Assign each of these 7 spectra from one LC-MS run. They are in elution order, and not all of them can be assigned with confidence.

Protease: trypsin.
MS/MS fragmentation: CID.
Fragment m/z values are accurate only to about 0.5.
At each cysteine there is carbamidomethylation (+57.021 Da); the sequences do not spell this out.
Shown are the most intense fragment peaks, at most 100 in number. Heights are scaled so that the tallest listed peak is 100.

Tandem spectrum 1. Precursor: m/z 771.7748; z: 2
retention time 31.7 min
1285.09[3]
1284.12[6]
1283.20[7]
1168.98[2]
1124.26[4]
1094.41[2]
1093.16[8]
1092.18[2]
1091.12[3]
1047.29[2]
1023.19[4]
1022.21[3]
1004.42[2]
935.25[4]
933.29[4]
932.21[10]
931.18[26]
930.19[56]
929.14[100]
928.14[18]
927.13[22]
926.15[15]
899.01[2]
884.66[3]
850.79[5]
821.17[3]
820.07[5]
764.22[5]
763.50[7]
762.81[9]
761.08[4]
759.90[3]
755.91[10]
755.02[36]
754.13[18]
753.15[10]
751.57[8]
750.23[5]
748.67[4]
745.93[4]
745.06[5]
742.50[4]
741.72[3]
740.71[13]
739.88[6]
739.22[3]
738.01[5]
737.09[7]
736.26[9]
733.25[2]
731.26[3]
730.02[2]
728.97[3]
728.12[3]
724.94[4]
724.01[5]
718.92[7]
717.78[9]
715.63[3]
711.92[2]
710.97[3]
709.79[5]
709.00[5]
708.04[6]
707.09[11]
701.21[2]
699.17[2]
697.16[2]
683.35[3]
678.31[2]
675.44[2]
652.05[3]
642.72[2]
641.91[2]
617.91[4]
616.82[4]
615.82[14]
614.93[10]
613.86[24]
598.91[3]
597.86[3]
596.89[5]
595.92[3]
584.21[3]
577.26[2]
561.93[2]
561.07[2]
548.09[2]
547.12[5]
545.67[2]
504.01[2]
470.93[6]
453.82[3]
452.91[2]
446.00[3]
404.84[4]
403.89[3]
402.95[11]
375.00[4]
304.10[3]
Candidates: no peptide assigned

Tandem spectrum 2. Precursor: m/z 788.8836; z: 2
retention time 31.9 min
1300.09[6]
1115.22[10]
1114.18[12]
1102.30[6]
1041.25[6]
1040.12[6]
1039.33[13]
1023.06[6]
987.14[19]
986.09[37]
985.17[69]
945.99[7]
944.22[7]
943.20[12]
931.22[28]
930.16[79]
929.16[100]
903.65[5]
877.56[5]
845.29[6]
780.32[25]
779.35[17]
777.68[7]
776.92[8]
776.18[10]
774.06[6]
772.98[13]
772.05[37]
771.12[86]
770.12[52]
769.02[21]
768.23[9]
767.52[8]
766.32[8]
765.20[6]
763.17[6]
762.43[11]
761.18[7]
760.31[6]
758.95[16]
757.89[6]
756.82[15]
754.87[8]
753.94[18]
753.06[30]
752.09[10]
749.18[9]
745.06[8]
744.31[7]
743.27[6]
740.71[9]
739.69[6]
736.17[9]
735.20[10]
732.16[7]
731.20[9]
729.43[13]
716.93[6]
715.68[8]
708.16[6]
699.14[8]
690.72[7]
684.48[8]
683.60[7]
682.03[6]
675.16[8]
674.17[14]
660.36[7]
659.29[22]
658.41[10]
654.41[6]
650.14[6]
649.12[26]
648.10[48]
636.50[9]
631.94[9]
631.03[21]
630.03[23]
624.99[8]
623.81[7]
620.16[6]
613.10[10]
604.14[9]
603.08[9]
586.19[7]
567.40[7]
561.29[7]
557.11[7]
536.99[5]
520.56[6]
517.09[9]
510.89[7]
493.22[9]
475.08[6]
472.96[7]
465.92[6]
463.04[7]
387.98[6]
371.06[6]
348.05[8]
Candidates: {"FLSDGQPGTAQNVDK": "80%"}
Peak labels: b3 (348.05) | b4 (463.04) | y4 (475.08) | y5-NH3 (586.19) | y5 (603.08) | a6 (620.16) | b6-H2O (630.03) | b6 (648.10) | b6 iso1 (649.12) | y6 (674.17) | b7 (745.06) | y9 (929.16) | y10-H2O (1039.33) | b11 (1102.30) | y11 (1114.18) | y11 iso1 (1115.22)

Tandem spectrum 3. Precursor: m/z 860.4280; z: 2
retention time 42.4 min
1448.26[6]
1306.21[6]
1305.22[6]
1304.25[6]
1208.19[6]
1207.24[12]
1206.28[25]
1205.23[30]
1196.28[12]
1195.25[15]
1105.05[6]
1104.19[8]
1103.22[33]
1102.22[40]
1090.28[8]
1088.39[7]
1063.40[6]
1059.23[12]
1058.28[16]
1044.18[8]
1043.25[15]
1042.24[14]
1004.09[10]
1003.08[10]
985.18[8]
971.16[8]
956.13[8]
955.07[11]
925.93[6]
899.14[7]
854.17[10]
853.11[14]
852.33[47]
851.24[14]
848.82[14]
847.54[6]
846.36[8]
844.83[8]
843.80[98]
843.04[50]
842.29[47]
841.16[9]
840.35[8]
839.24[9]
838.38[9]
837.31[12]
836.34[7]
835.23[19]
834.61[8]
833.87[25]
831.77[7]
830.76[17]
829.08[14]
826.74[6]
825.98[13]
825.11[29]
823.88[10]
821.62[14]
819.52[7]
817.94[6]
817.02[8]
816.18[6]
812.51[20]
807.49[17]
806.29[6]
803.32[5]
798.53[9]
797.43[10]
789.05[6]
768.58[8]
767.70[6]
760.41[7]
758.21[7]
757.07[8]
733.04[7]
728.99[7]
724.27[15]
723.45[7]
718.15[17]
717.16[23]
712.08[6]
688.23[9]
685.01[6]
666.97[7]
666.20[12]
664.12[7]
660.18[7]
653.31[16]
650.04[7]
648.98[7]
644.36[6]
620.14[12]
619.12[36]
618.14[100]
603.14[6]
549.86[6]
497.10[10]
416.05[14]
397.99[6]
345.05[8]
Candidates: {"SWAAVYSTHVPTGSTR": "95%"}
Intensity explained: 33%
Bonds covered: 7 of 15
Peak labels: b3 or y3-H2O (345.05) | b4-H2O (397.99) | b4 (416.05) | b5-H2O (497.10) | y11^2 (603.14) | y6 (618.14) | y6 iso1 (619.12) | a6 (650.04) | b6-H2O (660.18) | y13^2 (688.23) | y7 (717.16) | precursor-H2O^2 (851.24) | precursor-NH3^2 (852.33) | y9 (955.07) | y9 iso1 (956.13) | b9-H2O (985.18) | b9 (1003.08) | y10 (1042.24) | b10 (1102.22) | b10 iso1 (1103.22) | y11 (1205.23) | y11 iso1 (1206.28)

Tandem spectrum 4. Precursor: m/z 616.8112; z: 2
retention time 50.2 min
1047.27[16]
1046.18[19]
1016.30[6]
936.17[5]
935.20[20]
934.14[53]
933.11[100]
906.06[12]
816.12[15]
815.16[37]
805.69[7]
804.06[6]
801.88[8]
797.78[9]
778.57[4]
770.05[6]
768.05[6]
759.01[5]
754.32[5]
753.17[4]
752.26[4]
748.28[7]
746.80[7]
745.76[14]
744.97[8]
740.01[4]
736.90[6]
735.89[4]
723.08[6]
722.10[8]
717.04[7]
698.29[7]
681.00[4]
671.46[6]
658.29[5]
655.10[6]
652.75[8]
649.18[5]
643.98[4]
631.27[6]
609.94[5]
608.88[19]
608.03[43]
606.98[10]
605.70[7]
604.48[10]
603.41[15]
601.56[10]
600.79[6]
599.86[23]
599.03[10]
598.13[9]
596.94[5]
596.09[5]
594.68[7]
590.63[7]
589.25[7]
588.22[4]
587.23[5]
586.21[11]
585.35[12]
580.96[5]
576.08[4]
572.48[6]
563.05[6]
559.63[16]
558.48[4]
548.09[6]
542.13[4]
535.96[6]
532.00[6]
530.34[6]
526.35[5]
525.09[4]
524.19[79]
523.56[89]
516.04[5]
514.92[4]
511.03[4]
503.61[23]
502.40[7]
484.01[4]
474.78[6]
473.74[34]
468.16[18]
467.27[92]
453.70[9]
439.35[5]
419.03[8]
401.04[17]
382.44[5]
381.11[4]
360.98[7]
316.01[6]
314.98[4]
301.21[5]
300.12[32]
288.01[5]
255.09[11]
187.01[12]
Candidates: {"SVLPNPEDFSK": "40%"}
Peak labels: b2 (187.01) | b3 (300.12) | y8^2 (467.27) | b5 (511.03) | y9^2 (523.56) | y5-H2O (606.98) | y6 (722.10) | y8 (933.11) | y8 iso1 (934.14) | y9 (1046.18)

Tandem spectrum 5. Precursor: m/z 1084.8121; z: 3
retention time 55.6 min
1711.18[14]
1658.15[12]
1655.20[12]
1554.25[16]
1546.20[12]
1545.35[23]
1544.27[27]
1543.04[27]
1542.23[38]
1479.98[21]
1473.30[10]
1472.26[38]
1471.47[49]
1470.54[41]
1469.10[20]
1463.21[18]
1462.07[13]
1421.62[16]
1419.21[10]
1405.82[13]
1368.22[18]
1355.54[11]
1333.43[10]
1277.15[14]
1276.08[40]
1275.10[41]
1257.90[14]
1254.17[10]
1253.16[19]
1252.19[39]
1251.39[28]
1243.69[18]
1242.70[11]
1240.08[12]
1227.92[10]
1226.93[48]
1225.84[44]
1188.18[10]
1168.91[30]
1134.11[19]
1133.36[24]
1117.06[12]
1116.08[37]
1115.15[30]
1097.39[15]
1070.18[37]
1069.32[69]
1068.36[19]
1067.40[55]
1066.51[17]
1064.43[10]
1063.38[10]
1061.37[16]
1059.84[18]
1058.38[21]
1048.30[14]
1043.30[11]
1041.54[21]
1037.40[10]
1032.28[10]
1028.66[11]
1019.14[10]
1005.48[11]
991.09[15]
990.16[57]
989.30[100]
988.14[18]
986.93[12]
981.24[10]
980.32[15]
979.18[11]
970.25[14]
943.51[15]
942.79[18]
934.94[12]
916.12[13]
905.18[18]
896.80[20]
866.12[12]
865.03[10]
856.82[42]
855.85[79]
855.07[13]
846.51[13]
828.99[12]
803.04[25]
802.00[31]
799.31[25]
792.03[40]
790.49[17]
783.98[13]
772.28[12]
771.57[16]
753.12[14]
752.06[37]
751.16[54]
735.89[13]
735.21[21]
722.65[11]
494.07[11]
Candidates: not identified

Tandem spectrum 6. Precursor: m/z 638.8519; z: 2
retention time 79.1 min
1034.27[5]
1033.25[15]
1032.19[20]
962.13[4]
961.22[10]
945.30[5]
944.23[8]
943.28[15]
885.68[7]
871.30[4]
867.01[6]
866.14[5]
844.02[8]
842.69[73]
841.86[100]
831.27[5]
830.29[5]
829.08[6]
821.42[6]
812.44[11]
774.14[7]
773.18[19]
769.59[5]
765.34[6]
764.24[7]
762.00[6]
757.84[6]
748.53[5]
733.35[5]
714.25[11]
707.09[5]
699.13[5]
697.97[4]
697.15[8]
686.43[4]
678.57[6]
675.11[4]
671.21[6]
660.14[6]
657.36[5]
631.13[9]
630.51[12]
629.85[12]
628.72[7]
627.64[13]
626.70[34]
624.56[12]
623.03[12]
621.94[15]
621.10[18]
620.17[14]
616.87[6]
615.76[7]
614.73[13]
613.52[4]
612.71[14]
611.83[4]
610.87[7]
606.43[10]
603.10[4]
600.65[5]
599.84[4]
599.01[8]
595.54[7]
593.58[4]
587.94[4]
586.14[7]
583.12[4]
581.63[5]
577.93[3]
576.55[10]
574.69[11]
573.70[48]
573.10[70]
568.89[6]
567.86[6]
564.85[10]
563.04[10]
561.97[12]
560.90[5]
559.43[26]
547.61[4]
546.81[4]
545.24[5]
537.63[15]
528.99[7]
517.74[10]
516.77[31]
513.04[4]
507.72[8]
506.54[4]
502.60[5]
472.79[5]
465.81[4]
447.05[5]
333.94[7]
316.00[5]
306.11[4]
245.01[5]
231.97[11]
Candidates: unknown

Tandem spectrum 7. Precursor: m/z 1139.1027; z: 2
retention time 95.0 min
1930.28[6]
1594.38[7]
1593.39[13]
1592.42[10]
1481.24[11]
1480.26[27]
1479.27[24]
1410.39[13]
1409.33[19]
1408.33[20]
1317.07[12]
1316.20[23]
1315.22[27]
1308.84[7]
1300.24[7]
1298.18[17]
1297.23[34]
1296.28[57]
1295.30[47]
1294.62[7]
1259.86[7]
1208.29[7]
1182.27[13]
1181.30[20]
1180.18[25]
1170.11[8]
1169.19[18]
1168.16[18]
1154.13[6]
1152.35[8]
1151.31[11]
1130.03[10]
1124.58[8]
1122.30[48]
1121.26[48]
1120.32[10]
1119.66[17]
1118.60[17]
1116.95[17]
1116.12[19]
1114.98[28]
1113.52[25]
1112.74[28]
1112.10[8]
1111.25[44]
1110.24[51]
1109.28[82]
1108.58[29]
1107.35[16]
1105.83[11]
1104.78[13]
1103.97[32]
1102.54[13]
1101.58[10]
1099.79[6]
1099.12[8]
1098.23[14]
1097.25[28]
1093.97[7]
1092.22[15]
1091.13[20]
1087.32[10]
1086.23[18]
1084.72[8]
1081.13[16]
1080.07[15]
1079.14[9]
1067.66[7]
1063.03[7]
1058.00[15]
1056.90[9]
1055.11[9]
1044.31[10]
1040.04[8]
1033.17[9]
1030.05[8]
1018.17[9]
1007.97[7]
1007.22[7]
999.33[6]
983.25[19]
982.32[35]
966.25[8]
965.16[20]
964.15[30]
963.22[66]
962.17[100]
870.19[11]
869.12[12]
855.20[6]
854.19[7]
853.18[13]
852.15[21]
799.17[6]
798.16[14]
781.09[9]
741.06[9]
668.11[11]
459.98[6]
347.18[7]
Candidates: unidentified